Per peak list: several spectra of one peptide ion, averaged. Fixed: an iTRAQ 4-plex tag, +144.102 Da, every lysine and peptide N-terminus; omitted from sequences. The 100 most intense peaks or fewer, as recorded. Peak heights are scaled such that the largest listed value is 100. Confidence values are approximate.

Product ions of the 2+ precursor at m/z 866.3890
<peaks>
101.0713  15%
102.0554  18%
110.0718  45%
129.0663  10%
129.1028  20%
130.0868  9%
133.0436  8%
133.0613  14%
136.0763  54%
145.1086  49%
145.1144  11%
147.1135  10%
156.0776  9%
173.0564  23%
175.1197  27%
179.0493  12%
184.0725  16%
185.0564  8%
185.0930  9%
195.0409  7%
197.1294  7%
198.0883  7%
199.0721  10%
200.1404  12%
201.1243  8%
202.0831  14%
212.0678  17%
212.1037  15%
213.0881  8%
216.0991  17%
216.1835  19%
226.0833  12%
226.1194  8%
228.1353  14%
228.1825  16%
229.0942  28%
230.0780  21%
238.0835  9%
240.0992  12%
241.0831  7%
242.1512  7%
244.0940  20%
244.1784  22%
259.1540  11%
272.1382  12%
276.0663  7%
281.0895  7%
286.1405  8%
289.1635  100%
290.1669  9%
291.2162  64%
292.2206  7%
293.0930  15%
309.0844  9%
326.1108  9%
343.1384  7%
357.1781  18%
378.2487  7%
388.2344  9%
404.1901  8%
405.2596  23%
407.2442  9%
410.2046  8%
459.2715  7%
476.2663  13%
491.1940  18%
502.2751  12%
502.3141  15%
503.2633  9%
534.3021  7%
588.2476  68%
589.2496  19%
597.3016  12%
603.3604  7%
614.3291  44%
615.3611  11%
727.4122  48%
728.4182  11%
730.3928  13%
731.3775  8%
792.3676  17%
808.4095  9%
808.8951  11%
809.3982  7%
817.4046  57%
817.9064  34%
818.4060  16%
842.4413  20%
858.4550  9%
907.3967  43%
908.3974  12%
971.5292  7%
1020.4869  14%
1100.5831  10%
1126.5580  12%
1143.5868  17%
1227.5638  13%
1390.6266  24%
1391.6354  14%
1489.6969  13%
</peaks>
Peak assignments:
- y1, 175.1197
- y2, 289.1635
- y3, 404.1901
- y5, 614.3291
- y6, 727.4122
- y7, 842.4413
- b1, 244.1784
- b2, 407.2442
- y2-NH3, 272.1382
- y5-NH3, 597.3016
- y11-H3PO4, 1227.5638
- y12-H3PO4, 1390.6266
- b3-H3PO4, 476.2663
- b6-H3PO4, 792.3676
- b7-H3PO4, 907.3967
- b8-H3PO4, 1020.4869
- a1, 216.1835
- precursor-H3PO4^2, 817.4046
- immonium Y, 136.0763
- whole tag, 145.1086
- y2 isotope, 290.1669
- y6 isotope, 728.4182
- precursor-H3PO4^2 isotope, 817.9064
- precursor-H3PO4^2 2nd isotope, 818.4060
- b7-H3PO4 isotope, 908.3974
- y12-H3PO4 isotope, 1391.6354
Best match: VYS(+79.97)SNDDIPLDNR - 85%; or VYSS(+79.97)NDDIPLDNR - 15%
PTMs: phosphorylation on S3
Intensity explained: 41%
Bonds covered: 8 of 12
Residues the ladder does not order: S3-D6, P9-L10

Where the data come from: The origin of the sample is Plasmodium falciparum. Fragmentation mode: HCD.